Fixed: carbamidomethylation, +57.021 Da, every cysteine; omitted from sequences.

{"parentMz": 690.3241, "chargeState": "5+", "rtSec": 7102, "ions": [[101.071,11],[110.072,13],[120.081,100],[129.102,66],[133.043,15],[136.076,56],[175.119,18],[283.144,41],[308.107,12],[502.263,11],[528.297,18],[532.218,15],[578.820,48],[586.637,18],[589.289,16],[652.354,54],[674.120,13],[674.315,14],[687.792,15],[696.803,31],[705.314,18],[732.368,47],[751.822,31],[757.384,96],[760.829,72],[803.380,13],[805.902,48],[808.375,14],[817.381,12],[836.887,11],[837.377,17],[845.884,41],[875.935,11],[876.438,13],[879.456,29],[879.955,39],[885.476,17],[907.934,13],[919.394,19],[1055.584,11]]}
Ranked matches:
1) EGSSHNWQHITDQIGM(ox)FCFTGLKPEQVER, 90%
PTMs: oxidation on M16 | Elemental formula: C149H223N43O48S2 | Mass error: +2.0 ppm | Intensity explained: 71% | Cleavages seen: 13 of 28 | Observed mass: 3446.584 Da | Residues the ladder does not order: E1-H9, I10-D12, G21-L22, P24-E28
What each peak is: 101.071 -> imm. Q | 110.072 -> imm. H | 120.081 -> imm. F | 133.043 -> imm. C(cam) | 175.119 -> y1 | 308.107 -> internal FC | 528.297 -> y9^2 | 532.218 -> b9^2 | 578.820 -> y10^2 | 652.354 -> y11^2 | 687.792 -> b12-H2O^2 | 696.803 -> b12^2 | 732.368 -> y12^2 | 751.822 -> b13-H2O^2 | 757.384 -> y6 | 760.829 -> b13^2 | 805.902 -> y13^2 | 808.375 -> b14-H2O^2 | 817.381 -> b14^2 | 836.887 -> b15-H2O^2 | 837.377 -> b15-NH3^2 | 845.884 -> b15^2 | 875.935 -> y15-CH4SO^2 | 876.438 -> y15-CH4SO^2 isotope | 885.476 -> y7 | 907.934 -> y15^2 | 919.394 -> b16^2 | 1055.584 -> y9

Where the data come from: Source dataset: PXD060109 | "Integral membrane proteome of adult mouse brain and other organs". Material from Mus musculus was analysed. Experimental condition: genotype: wild type; material: heart; extract: integral membrane fraction (carbonate-extracted); time: adult. The peptides result from digestion with trypsin.